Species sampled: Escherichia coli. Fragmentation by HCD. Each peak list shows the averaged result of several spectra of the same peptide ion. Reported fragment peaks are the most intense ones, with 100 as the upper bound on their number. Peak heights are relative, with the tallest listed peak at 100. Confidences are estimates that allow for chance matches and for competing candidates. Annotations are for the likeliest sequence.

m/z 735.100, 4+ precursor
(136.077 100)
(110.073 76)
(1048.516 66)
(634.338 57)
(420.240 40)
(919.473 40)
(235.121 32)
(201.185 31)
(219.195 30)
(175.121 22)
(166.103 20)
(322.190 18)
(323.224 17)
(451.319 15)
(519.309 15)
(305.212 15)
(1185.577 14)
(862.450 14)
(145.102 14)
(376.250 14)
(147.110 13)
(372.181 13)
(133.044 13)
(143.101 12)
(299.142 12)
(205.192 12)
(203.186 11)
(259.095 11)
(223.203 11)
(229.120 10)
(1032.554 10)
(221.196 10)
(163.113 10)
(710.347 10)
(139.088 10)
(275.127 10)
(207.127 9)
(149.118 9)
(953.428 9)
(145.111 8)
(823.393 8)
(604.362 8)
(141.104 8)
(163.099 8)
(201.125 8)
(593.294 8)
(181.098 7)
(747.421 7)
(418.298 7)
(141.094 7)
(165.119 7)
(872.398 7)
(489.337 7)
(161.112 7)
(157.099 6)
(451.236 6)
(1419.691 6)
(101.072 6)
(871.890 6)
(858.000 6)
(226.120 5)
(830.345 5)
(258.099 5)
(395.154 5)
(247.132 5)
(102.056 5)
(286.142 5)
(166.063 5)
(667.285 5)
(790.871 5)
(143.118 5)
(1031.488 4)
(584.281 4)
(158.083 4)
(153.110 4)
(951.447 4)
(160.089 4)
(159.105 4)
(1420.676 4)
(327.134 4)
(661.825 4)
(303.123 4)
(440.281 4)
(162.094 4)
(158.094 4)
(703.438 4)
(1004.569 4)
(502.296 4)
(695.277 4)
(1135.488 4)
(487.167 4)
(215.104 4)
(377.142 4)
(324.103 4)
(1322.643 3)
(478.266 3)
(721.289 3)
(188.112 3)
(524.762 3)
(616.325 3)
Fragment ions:
y1 +R	175.121
y2 +F	322.190
y3 +E	451.236
y3^2	226.120
y7	823.393
y8 +Q	951.447
y9 +P	1048.516
y9^2	524.762
y10 +H	1185.577
y10^2	593.294
y11 +H	1322.643
y11^2	661.825
y12 +P	1419.691
y12^2	710.347
y14^2 +YC(cam)	871.890
y15^2 +Y	953.428
b1 +(itraq8)-D	420.240
b2 +V	519.309
b3 +D	634.338
b4 +L	747.421
b5 +D	862.450
b6 +G	919.473
b7 +I	1032.554
y1-NH3	158.094
y9-NH3	1031.488
y10-H2O^2	584.281
b3-H2O	616.325
a7	1004.569
internal-DL-CO	201.125
internal-PH-CO	207.127
internal-VD	215.104
internal-DL	229.120
internal-PH	235.121
internal-HH-CO	247.132
internal-EE	259.095
internal-HH	275.127
internal-LDG	286.142
internal-YY-CO	299.142
internal-YC(cam)	324.103
internal-YY	327.134
internal-PHH	372.181
internal-C(cam)PH	395.154
internal-YYC(cam)	487.167
imm Q	101.072
imm E	102.056
imm H	110.073
imm C(cam)	133.044
imm Y	136.077
cleaved tag	305.212
y14^2 M+1	872.398
y12 M+1	1420.676
Interpretation: (itraq8)-DVDLDGIYYC(cam)PHHPQGSVEEFR
Conf.: 99%
Lower-ranked matches: none in contention
Mods: an iTRAQ 8-plex tag on the N-terminus and carbamidomethylation on C10
Elemental formula: C123[13C]7H189N34[15N]O41S
Theoretical neutral mass: 2936.3706 Da
Explained intensity: 65%
Cleavages seen: 17 of 21
Protein: D-glycero-beta-D-manno-heptose-1,7-bisphosphate 7-phosphatase (gmhB, P63228)
Protein positions: 83-104
Order not shown by the fragments: Y9-C10, G16-E19